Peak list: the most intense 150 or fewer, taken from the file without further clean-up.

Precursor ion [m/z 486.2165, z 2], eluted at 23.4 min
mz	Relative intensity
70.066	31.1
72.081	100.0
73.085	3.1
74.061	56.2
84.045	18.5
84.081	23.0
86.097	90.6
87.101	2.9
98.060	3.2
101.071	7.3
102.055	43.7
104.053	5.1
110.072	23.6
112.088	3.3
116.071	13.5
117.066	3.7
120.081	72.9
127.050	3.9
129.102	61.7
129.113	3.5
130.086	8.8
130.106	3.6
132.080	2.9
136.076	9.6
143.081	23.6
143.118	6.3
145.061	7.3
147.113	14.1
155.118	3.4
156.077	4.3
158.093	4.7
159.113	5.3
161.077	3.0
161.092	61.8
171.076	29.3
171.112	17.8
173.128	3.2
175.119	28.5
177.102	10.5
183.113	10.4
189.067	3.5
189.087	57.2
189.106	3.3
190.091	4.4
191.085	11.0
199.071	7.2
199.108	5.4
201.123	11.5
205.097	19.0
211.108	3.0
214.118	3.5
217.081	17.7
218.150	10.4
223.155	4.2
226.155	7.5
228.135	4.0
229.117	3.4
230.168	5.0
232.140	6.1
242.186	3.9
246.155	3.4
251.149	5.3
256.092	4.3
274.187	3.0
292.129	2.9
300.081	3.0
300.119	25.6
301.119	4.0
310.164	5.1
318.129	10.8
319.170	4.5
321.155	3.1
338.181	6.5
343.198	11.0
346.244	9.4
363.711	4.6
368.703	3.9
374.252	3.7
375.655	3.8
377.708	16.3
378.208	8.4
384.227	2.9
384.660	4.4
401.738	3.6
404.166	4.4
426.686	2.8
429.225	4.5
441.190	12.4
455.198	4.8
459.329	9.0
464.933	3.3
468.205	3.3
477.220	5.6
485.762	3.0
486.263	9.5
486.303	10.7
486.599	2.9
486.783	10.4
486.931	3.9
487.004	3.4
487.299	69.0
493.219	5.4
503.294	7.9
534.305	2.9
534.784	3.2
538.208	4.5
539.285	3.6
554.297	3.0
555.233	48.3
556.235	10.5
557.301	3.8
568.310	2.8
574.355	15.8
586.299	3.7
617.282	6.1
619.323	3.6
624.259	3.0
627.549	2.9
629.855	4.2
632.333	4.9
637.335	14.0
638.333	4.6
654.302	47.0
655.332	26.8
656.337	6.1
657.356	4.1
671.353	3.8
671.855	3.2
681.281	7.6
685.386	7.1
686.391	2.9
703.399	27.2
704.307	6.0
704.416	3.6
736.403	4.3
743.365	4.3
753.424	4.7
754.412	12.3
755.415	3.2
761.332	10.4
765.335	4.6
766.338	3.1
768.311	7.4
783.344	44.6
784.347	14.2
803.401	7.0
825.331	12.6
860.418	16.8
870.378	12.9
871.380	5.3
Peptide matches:
1) TSEVNCYR [firm]
PTMs: none
Error: +0.6 ppm
Share of listed intensity explained: 38%
Cleavages seen: 7 of 7
Protein match: CCHC-type zinc finger nucleic acid binding protein (CNBP, P62633)
Protein's organism: Homo sapiens
Ion assignments: y1 175.12, y2 338.18, y3 441.19, y4 555.23, y5 654.30, y6 783.34, y7 870.38, b2 189.09, b3 318.13, y1-NH3 158.09, y2-NH3 321.16, y4-NH3 538.21, y6-H2O 765.34, y7-H2O(2+) 426.69, b2-H2O 171.08, b3-H2O 300.12, a1 74.06, a2 161.09, imm(V) 72.08, imm(E-H2O) 84.05, imm(E) 102.06, imm(R-NH3) 112.09, imm(R) 129.11, imm(Y) 136.08, imm(V) M+1 73.09, b2 M+1 190.09, b3-H2O M+1 301.12, y4 M+1 556.24, y6-H2O M+1 766.34, y6 M+1 784.35, y7 M+1 871.38
Further peaks fit a co-eluting peptide: TPKGPSSVEDIKAK [z=3] - y1 147.11, b2 199.11, y2 218.15, y3 346.24, y4 459.33, b6 568.31, y5 574.36, y6 703.40, b8 754.41

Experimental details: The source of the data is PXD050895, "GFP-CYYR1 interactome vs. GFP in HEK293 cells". The material is from Homo sapiens. Experimental condition: strain: HEK293; material: cell lysate; extract: GFP-Trap affinity pull-down. The proteins were cleaved with trypsin. Fragment spectra were generated by HCD and measured on Q Exactive HF-X.